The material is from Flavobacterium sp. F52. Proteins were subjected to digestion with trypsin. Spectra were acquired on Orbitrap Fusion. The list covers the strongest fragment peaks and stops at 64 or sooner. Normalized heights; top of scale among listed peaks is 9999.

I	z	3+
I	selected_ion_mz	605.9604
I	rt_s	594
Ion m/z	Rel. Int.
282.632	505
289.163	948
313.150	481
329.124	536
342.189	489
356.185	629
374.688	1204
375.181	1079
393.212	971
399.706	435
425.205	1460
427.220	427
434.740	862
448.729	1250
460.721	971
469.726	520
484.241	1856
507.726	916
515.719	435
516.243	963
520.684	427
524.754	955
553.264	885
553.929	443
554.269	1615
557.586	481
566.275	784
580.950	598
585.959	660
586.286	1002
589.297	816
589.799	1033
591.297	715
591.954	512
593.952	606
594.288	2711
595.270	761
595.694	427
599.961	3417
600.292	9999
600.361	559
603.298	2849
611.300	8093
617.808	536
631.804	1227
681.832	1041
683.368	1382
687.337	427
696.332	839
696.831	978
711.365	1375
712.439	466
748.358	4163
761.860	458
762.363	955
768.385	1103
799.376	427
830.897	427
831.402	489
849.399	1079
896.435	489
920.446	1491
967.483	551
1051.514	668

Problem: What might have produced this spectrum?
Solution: RHGFGGVGQATHGQHNR
Posterior probability: 90%

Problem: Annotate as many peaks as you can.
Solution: 289.163 is y2, 356.185 is b7^2, 374.688 is y6^2, 425.205 is y7^2, 448.729 is b9^2, 460.721 is y8^2, 484.241 is b10^2, 516.243 is y9-NH3^2, 524.754 is y9^2, 553.264 is y10^2, 553.929 is y16^3, 554.269 is y4, 594.288 is b6-H2O, 595.270 is b6-NH3, 599.961 is parent-H2O^3, 600.292 is parent-NH3^3, 603.298 is b12^2, 611.300 is y5, 631.804 is b13^2, 683.368 is a7, 687.337 is b14-NH3^2, 711.365 is b7, 748.358 is y6, 761.860 is y15^2, 768.385 is b8, 831.402 is y7-H2O, 849.399 is y7, 896.435 is b9, 920.446 is y8, 967.483 is b10, 1051.514 is b11-NH3